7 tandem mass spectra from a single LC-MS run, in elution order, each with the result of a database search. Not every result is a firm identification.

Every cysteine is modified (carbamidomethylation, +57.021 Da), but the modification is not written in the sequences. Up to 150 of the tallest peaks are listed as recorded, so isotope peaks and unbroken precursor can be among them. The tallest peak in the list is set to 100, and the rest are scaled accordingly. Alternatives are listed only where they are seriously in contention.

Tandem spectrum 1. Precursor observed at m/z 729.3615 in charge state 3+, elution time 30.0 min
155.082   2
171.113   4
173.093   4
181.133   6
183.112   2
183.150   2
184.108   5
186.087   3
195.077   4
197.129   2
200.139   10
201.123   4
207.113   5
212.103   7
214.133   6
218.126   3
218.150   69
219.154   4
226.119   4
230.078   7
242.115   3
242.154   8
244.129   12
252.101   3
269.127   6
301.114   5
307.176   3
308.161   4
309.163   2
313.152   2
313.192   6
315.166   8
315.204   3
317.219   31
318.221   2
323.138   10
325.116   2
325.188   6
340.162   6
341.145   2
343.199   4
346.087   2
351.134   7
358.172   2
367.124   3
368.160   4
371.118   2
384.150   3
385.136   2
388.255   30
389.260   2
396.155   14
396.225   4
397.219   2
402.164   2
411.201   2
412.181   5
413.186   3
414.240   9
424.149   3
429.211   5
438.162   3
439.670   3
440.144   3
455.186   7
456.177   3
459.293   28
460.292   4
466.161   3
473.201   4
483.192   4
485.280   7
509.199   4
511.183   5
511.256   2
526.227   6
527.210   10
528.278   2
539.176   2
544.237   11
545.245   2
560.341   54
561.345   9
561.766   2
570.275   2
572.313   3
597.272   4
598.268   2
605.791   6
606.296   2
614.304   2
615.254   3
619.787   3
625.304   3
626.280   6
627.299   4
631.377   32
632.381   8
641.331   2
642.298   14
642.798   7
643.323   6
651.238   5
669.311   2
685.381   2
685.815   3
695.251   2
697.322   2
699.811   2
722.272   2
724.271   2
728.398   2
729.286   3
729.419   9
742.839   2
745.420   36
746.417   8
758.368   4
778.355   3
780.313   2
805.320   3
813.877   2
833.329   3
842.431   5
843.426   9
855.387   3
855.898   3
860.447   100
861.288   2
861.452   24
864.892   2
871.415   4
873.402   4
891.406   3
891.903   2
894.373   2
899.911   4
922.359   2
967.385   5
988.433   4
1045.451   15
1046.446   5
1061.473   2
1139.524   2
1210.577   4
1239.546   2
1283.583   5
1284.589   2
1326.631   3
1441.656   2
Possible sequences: unassigned

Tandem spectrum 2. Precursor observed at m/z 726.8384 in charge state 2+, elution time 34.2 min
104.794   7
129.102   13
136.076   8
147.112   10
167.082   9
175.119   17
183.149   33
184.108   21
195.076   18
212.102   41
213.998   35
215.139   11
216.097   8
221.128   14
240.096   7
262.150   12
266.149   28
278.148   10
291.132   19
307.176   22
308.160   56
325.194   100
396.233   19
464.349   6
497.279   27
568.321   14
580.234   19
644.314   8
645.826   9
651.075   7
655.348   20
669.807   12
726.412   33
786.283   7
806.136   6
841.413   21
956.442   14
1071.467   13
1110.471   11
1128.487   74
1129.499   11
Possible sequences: no reliable match

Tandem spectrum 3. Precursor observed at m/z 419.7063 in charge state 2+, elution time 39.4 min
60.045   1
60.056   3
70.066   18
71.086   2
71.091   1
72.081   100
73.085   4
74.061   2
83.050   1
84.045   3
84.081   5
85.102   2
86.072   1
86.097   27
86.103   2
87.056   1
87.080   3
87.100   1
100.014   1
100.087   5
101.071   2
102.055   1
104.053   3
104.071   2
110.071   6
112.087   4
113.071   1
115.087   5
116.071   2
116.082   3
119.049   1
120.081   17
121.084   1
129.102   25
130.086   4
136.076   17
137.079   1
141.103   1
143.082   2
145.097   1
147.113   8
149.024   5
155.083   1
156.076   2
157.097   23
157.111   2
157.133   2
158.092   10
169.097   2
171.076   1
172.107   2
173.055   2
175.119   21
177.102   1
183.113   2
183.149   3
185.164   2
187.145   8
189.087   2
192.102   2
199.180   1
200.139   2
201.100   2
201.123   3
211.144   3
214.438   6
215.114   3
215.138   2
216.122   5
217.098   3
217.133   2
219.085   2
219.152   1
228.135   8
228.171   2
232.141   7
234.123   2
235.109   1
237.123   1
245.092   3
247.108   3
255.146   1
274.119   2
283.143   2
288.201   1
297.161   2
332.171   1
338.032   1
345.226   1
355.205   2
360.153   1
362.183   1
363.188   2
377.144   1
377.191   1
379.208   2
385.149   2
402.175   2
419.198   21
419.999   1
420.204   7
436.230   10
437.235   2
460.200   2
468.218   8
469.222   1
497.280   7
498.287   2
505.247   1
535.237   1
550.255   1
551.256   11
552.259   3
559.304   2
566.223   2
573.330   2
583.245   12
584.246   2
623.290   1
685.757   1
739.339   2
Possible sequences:
- KSEDFGR (0.30)
Peak annotations: y1+ 175.12, y2+ 232.14, y3+ 379.21, y5+ 623.29, b4+ 460.20, y1-NH3+ 158.09, y2-NH3+ 215.11, y3-NH3+ 362.18, Imm-S 60.05, Imm-E-H2O 84.05, Imm-K-NH3 84.08, Imm-E 102.06, Imm-R-NH3 112.09, Imm-F 120.08, Imm-F iso1 121.08

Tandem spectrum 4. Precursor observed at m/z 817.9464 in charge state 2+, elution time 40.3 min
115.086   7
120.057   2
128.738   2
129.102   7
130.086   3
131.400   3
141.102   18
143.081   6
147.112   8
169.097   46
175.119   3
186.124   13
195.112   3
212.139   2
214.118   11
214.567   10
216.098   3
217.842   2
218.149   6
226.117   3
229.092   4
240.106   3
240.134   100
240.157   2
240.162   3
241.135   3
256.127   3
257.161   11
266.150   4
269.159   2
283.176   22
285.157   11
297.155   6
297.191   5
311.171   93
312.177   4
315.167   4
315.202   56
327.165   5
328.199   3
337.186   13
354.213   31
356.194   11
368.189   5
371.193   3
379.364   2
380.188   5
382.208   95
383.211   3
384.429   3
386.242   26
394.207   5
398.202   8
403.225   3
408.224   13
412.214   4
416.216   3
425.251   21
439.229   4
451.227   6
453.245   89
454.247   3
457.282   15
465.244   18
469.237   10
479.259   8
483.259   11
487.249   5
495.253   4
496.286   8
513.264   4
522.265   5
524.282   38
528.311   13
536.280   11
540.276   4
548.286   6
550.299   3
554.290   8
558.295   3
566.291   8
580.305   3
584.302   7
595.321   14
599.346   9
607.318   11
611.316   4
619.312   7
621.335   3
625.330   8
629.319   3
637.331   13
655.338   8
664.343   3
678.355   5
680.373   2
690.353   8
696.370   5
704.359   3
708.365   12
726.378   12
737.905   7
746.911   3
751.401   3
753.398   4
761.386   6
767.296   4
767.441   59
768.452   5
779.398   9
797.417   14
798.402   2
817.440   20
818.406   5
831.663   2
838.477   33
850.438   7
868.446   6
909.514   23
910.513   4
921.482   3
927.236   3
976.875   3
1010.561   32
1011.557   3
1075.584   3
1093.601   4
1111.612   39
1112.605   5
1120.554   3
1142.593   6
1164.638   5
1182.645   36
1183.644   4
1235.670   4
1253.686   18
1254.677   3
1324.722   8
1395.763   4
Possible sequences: unknown

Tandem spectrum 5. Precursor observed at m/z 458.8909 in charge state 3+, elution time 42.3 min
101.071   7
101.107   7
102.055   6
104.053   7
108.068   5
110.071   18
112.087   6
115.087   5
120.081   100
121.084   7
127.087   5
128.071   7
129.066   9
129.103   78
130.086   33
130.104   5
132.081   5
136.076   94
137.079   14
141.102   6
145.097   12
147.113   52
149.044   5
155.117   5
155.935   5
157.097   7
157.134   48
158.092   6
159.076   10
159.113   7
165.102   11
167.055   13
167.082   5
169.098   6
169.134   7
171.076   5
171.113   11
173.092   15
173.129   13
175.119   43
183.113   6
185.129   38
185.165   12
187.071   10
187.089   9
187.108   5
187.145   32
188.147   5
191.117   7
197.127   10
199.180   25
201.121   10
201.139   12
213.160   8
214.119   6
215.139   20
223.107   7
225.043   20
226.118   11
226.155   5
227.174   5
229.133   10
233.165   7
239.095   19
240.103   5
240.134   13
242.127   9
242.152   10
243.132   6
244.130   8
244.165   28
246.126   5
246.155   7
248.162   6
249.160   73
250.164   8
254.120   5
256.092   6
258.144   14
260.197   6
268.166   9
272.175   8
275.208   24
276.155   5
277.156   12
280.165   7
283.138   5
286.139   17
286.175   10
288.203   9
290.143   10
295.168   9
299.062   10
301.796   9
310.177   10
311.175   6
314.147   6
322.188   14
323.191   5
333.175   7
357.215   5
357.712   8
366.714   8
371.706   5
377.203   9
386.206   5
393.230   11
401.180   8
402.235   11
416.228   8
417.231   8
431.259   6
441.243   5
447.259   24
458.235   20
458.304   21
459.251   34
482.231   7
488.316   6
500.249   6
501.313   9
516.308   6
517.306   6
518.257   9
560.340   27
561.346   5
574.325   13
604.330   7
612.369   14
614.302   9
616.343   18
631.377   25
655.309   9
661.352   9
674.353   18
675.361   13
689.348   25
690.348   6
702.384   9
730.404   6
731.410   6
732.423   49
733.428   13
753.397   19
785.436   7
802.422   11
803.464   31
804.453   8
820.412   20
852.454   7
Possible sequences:
- FCNTVHDIVNR (0.75)
Peak annotations: y1+ 175.12, y4+ 501.31, y5+ 616.34, y6+ 753.40, y6++ 377.20, y7+ 852.45, y10++ 614.30, y1-NH3+ 158.09, Imm-H 110.07, Imm-R-NH3 112.09, Imm-F 120.08, Imm-F iso1 121.08

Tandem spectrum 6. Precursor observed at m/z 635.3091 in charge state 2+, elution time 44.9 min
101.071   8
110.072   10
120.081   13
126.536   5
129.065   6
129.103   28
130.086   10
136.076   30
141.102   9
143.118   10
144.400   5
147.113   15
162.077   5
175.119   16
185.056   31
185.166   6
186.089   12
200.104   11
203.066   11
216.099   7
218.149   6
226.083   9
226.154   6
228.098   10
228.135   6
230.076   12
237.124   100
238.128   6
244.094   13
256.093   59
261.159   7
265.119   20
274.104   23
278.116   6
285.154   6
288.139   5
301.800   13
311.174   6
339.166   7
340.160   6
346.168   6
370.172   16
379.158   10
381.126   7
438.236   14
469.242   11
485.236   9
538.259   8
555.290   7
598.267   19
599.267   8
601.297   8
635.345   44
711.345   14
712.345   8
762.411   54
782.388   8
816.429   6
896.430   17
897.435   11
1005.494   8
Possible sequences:
- TYNEPGSQVFK (0.60)
Peak annotations: y1+ 147.11, y7+ 762.41, y9+ 1005.49, b2+ 265.12, b3+ 379.16, y1-H2O+ 129.10, y1-NH3+ 130.09, a2+ 237.12, int(PGSQ) 370.17, int(PGSQV) 469.24, Imm-Q 101.07, Imm-F 120.08, Imm-Y 136.08, a2+ iso1 238.13

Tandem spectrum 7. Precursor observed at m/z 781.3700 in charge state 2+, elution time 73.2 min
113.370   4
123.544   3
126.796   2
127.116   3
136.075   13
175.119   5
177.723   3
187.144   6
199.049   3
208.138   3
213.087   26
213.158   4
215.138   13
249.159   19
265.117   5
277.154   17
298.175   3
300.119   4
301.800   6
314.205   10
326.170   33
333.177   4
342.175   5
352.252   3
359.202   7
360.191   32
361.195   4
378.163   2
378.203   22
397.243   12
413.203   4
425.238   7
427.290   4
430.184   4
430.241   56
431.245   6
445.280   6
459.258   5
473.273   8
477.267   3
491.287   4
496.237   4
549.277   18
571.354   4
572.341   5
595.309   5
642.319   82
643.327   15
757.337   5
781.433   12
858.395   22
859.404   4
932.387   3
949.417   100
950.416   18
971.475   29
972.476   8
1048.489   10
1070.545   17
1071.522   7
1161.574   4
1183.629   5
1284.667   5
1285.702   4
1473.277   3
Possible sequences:
- TSPDLVPMGDWTSR (0.90)
Peak annotations: y1+ 175.12, y4+ 549.28, y8+ 949.42, y9+ 1048.49, y10+ 1161.57, y8-NH3+ 932.39, b5-H2O+ 496.24, b6-H2O+ 595.31, int(SPD) 300.12, int(PDL) 326.17, int(SPDL) 413.20, int(PDLV) 425.24, y8+ iso1 950.42
Likely co-fragmented peptide: LYTLVLTDPDAPSR (2+), giving b2+ 277.15, y3+ 359.20, b3+ 378.20, y4+ 430.24, b4+ 491.29, y6+ 642.32, y8+ 858.40, y9+ 971.48, y10+ 1070.55, y11+ 1183.63

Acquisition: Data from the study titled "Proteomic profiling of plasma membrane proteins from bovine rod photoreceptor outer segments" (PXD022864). Species in the dataset: Bos taurus and Mus musculus. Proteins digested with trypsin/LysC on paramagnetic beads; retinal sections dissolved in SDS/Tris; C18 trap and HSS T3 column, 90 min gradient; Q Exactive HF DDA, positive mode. Sample details: material: retina serial section; section number: 5. Proteins were digested with trypsin. Mass spectrometer: Q Exactive HF. Fragmentation method: HCD.